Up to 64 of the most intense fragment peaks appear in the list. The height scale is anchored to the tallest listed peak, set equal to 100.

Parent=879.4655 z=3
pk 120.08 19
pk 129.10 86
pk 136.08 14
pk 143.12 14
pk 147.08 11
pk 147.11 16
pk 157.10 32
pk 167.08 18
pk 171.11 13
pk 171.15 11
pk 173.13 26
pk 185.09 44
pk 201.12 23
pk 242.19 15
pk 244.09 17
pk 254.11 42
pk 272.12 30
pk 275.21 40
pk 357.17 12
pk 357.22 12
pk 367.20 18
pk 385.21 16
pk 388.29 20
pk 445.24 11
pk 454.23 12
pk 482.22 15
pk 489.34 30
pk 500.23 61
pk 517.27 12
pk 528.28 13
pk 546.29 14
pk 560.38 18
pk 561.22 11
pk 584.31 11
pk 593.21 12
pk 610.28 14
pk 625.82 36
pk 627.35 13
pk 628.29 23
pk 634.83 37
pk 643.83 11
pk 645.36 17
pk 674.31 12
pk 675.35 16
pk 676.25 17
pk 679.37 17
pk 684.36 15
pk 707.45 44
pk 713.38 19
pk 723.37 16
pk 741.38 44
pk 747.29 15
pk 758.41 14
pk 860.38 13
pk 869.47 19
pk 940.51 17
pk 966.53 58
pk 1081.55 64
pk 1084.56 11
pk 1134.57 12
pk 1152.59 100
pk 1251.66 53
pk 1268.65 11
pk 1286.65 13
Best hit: PSSLDQLKASGTTVVADSGDFATIKK
Certainty: confident, 99%
Modified residues: none
Molecular formula: C114H190N30O41
Theoretical neutral mass: 2635.3705 Da
Mass error: +1.6 ppm
Bond coverage: 20 of 25
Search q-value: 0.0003
Source protein: Transaldolase (AA0117_g5183, A0A177DIQ1)
Residues: 2-27
Measured neutral mass: 2635.375 Da
Residues whose order the peaks leave open: P1-S2, S10-G11, S18-D20
Annotated peaks:
y1: 147.11
y2: 275.21
y3: 388.29
y4: 489.34
y5: 560.38
y6: 707.45
y9: 966.53
y10: 1081.55
y11: 1152.59
y12: 1251.66
b2: 185.09
b3: 272.12
b4: 385.21
b5: 500.23
b6: 628.29
b7: 741.38
b8: 869.47
b9: 940.51
b11: 1084.56
b13: 1286.65
b13²⁺: 643.83
y1-H2O: 129.10
y11-H2O: 1134.57
b2-H2O: 167.08
b3-H2O: 254.11
b4-H2O: 367.20
b5-H2O: 482.22
b6-H2O: 610.28
b7-H2O: 723.37
b12-H2O²⁺: 584.31
b13-H2O: 1268.65
b13-H2O²⁺: 634.83
b14-H2O²⁺: 684.36
a2: 157.10
a7: 713.38
internal VA-CO: 143.12
internal VA: 171.11
internal SL-CO: 173.13
internal SL: 201.12
internal LK: 242.19
internal DQ: 244.09
imm(F): 120.08

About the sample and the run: Recorded for this sample: organism: Alternaria alternata; material: resting conidia. The sample was digested using trypsin. MS/MS acquired on Q Exactive.